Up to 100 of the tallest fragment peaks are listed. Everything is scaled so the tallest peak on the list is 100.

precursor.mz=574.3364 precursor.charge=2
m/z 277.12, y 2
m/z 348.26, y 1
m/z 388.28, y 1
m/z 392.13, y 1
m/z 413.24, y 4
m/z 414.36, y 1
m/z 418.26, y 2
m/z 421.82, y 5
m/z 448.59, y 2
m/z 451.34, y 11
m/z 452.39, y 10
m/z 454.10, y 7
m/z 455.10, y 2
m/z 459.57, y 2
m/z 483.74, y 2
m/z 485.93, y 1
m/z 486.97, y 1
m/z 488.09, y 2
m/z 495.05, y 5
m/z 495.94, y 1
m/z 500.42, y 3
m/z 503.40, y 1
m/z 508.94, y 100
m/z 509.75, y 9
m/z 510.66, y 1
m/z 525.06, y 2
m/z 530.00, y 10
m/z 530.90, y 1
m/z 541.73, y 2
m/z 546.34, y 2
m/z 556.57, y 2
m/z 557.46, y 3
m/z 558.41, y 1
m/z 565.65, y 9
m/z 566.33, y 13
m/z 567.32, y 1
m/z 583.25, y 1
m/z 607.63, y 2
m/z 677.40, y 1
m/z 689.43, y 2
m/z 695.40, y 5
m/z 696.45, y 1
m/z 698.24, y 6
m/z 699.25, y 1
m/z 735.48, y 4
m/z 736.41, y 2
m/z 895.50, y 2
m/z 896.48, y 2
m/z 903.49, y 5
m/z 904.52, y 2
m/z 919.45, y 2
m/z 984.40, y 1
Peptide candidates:
1) [TMTpro]-IQENNII, 0.85
Formula: C44[13C]7H87N11[15N]2O16
Calculated monoisotopic mass: 1146.6569 Da
Intensity explained: 6%
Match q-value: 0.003
Annotated peaks:
precursor-H2O^2	565.65
b5	903.49
b5 13C	904.52

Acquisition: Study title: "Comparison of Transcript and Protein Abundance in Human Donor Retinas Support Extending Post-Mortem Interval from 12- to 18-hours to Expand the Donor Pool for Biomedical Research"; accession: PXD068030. Origin (species): Homo sapiens. The sample: material: retina (macular punch inferior to fovea); mixed in multiplex: post-mortem interval 12 h and 18 h, 7 donors; fraction: high pH fraction 20% acetonitrile. Enzyme: trypsin. Tandem mass spectra were obtained on Orbitrap Eclipse by means of CID fragmentation. Fragments were measured at unit resolution, so match them within 0.5 m/z.